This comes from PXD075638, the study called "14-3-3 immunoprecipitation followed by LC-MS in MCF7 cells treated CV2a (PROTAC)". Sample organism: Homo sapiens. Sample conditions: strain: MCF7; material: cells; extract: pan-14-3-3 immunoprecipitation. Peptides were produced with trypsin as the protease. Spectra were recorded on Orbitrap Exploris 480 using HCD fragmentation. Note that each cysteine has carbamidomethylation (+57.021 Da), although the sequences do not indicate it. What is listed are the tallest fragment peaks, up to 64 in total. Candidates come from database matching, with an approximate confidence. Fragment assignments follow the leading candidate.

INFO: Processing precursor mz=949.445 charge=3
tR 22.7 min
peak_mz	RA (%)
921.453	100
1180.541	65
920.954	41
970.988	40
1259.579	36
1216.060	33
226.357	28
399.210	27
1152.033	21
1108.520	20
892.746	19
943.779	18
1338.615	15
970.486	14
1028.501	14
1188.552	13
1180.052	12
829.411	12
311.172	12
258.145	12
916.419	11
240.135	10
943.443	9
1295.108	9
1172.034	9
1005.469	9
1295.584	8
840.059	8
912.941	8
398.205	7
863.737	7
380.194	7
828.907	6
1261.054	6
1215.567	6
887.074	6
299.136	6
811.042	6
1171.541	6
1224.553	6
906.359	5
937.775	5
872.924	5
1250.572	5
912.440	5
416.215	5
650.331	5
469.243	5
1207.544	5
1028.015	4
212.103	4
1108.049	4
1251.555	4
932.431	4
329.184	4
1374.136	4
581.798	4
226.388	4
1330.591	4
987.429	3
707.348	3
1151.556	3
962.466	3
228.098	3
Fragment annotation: {"240.14": "b3-H2O+", "258.15": "b3+", "311.17": "b4-H2O+", "329.18": "b4+", "398.21": "b5-H2O+", "399.21": "y3+", "416.22": "b5+", "469.24": "b6-H2O+", "707.35": "y12++", "829.41": "y14++", "863.74": "y24+++", "872.92": "y15++", "892.75": "y25+++", "906.36": "b10+", "912.44": "y16-H2O++", "912.94": "y16-NH3++", "916.42": "y26+++", "921.45": "y16++", "943.44": "precursor-H2O+++", "943.78": "precursor-NH3+++", "962.47": "y17-NH3++", "970.99": "y17++", "987.43": "b11-H2O+", "1028.50": "y18++", "1108.52": "y19++", "1152.03": "y20++", "1171.54": "y21-H2O++", "1172.03": "y21-NH3++", "1180.54": "y21++", "1207.54": "y22-NH3++", "1215.57": "b24-H2O++", "1216.06": "y22++", "1224.55": "b24++", "1250.57": "y23-H2O++", "1259.58": "y23++", "1295.11": "y24++", "1338.62": "y25++", "1374.14": "y26++"}
Ranking: {"VASASAGSCDVPSPFN[Deamidated]HRPGSHLDSHR": "likely, 70%", "VASASAGSCDVPSPFNHR[Deamidated]PGSHLDSHR": "unlikely, 10%", "something else": "unlikely, 20%"}
The doubt is over which residue is modified.